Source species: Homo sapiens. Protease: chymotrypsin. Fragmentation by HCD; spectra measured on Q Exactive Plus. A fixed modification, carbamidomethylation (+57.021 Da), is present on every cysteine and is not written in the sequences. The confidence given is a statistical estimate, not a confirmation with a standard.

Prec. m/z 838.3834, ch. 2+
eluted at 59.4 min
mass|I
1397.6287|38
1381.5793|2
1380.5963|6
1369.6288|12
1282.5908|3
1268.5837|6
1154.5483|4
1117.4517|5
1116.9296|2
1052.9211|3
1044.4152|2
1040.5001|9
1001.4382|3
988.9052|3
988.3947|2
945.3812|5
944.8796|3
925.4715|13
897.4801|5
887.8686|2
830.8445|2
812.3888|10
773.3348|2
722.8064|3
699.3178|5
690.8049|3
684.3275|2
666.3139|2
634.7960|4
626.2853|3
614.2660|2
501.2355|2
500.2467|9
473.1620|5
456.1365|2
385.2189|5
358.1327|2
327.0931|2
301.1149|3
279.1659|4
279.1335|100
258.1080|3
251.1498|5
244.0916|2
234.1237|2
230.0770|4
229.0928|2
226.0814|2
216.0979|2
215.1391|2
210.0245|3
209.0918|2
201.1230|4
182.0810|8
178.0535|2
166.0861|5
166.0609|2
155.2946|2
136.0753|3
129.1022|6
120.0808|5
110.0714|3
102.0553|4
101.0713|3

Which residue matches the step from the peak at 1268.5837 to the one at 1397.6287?
The match is glutamate (E): gap 129.0450, residue mass 129.0426.

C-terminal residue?
Y (tyrosine).

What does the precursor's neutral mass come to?
Evaluating 2 × (m/z − 1.00728) gives 1674.752 Da.

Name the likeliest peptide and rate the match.
DLRDPSQIDNNEPY
Chance of being right: 0.99

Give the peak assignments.
m/z 101.07: imm Q
m/z 102.06: imm E
m/z 136.08: imm Y
m/z 182.08: y_1+
m/z 201.12: a_2+
m/z 216.10: int. SQ
m/z 226.08: int. NE-H2O
m/z 229.09: int. NN
m/z 230.08: int. DN
m/z 244.09: int. NE
m/z 279.13: y_2+
m/z 358.13: int. NNE
m/z 385.22: b_3+
m/z 473.16: int. DNNE
m/z 500.25: b_4+
m/z 626.29: b_11-NH3++
m/z 634.80: b_11++
m/z 666.31: b_6-H2O+
m/z 684.33: b_6+
m/z 690.80: b_12-NH3++
m/z 699.32: b_12++
m/z 812.39: b_7+
m/z 897.48: a_8+
m/z 925.47: b_8+
m/z 1040.50: b_9+
m/z 1154.55: b_10+
m/z 1268.58: b_11+
m/z 1369.63: a_12+
m/z 1380.60: b_12-NH3+
m/z 1397.63: b_12+

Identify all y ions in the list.
y1 and y2.

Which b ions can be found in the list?
b3, b4, b6, b7, b8, b9, b10, b11 and b12.

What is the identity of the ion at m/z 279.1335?
The ion y_2+ gives the peak at m/z 279.1335; it corresponds to the last 2 residues (PY), charge 1+.